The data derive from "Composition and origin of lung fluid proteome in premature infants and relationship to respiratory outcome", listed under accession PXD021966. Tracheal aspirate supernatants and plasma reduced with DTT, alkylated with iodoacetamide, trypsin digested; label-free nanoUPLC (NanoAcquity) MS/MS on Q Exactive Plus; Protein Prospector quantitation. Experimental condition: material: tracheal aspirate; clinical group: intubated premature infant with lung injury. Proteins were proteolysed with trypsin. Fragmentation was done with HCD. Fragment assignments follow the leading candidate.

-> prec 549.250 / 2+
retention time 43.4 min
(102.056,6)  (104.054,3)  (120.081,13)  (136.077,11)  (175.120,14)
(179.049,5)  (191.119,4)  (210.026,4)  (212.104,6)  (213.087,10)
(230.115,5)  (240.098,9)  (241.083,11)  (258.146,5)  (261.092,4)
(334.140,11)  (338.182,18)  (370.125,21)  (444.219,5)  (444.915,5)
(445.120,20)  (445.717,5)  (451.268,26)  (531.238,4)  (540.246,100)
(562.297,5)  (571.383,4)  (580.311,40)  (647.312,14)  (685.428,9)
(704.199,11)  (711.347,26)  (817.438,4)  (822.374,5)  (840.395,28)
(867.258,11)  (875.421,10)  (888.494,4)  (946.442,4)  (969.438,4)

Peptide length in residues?
8 residues long.

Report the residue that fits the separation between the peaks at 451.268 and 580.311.
A difference of 129.043 is observed; it matches glutamate (E), residue mass 129.043.

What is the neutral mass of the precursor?
1096.485 Da = 2 × (m/z − 1.00728).

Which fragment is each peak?
175.120: y(1)
338.182: y(2)
451.268: y(3)
580.311: y(4)
711.347: y(5)
840.395: y(6)
969.438: y(7)
562.297: y(4)-H2O
240.098: b(2)-H2O
241.083: b(2)-NH3
370.125: b(3)-NH3
230.115: a(2)
540.246: precursor-H2O++
261.092: internal EM
102.056: Imm-E
104.054: Imm-M
136.077: Imm-Y

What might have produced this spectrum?
QEEMELYR (99%)

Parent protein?
Apolipoprotein A-I (APOA1, P02647), residues 133 to 140.